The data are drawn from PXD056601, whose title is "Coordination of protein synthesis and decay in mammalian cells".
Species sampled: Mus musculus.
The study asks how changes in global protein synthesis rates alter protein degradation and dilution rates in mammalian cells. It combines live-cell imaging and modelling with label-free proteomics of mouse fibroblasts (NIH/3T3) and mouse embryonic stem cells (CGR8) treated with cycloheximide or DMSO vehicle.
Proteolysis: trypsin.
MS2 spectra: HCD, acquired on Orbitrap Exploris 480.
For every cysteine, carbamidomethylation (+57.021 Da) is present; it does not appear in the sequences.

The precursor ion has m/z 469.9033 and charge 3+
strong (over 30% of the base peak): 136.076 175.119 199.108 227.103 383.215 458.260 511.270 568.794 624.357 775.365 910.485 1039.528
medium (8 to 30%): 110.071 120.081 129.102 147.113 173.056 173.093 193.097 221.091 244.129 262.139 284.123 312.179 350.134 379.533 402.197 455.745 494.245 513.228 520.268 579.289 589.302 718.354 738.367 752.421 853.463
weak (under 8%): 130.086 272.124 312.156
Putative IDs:
#1 DGVPEGTQLQAHR, 0.99
Molecular formula: C58H94N20O21
Theoretical neutral mass: 1406.6902 Da
Mass error: -1.5 ppm
Intensity explained: 61%
Bonds covered: 11 of 12
Ions assigned: 110.071 is Imm-H | 173.056 is b2 | 175.119 is y1 | 199.108 is int PE-CO | 227.103 is int PE | 244.129 is a3 | 272.124 is b3 | 284.123 is int PEG | 312.179 is y2 | 379.533 is y10+++ | 383.215 is y3 | 455.745 is y8++ | 494.245 is y4-NH3 | 511.270 is y4 | 513.228 is int PEGTQ | 520.268 is y9++ | 568.794 is y10++ | 624.357 is y5 | 752.421 is y6 | 853.463 is y7 | 910.485 is y8 | 1039.528 is y9
Likely also present: YGEMPVDK/2 at m/z 469.72, with 147.113 is y1 | 221.091 is b2 | 262.139 is y2 | 350.134 is b3 | 458.260 is y4 | 589.302 is y5 | 775.365 is y7